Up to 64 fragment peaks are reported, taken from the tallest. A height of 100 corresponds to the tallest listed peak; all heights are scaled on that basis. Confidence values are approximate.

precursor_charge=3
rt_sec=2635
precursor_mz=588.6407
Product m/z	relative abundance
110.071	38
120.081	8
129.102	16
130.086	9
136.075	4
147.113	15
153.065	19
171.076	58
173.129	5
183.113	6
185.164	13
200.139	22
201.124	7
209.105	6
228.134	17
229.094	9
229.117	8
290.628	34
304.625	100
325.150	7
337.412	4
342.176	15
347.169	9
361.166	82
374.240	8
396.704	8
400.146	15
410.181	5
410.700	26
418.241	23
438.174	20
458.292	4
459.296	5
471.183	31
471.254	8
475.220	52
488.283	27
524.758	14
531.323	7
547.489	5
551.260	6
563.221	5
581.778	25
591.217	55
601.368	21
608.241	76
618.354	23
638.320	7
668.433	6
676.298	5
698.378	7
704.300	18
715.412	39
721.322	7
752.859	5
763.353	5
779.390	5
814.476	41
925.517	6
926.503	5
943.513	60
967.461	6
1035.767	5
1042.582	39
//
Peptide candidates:
1. (ac)-ENDAHLVEVNLNNIK, probability 90%
PTMs: acetylation on the N-terminus; Elemental formula: C75H122N22O27; Calculated mass: 1762.8850 Da; Precursor error: +8.7 ppm; Bonds covered: 9 of 14
Fragment ions: {"immonium H": 110.071, "y1-H2O": 129.102, "y1-NH3": 130.086, "y1": 147.113, "internal-NLN": 342.176, "y3": 374.240, "internal-NDAH": 438.174, "y4-NH3": 471.254, "y4": 488.283, "b5-H2O": 591.217, "y5": 601.368, "y6-NH3": 698.378, "b6-H2O": 704.300, "y6": 715.412, "b13²⁺": 752.859, "y7": 814.476, "y8-H2O": 925.517, "y8-NH3": 926.503, "y8": 943.513, "y9": 1042.582}

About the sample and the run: Sample species: Homo sapiens. Protease used: trypsin. The fragments were produced by HCD.